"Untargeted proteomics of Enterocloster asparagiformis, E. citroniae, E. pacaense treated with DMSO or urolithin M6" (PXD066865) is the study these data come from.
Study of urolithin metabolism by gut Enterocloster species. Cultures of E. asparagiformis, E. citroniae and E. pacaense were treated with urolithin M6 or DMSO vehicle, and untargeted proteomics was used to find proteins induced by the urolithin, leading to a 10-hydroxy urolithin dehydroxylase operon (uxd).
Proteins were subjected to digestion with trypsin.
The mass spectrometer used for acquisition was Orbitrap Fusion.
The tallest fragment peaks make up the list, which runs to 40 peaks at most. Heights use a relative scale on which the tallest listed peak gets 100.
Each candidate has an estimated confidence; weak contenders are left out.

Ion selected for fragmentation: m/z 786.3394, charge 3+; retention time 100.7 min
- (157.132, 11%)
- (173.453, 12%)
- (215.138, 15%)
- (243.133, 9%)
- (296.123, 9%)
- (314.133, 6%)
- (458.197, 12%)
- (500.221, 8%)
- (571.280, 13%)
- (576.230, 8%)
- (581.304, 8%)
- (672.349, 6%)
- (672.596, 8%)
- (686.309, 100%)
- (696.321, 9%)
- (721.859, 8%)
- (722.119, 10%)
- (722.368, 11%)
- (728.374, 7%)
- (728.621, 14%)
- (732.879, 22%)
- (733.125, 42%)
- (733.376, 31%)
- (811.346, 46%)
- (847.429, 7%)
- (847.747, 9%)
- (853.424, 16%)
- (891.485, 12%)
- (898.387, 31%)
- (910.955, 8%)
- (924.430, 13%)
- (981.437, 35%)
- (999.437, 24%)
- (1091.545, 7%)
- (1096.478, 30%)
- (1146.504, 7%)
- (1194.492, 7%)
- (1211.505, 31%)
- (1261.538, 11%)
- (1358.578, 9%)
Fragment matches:
mz,ion
296.123,internal-PDT-H2O
314.133,internal-PDT
458.197,b(4)
500.221,b(9)++
571.280,b(5)
576.230,internal-PDTFD
686.309,b(6)
696.321,y(6)
811.346,y(7)
898.387,b(8)
924.430,y(8)
981.437,y(9)
999.437,b(9)
1096.478,y(10)
1146.504,b(10)
1194.492,y(11)-NH3
1211.505,y(11)
1261.538,b(11)
1358.578,y(12)
Hits:
- RADDIDPDTFDN[Deamidated]GIDDDTFAK: high, 95%
Modifications: deamidation on N12
Chemical formula: C99H145N25O42
Calculated monoisotopic mass: 2355.9979 Da
Error: -0.6 ppm
Intensity explained: 60%
Bond coverage: 11 of 20
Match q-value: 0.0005
Taxon: [Clostridium] asparagiforme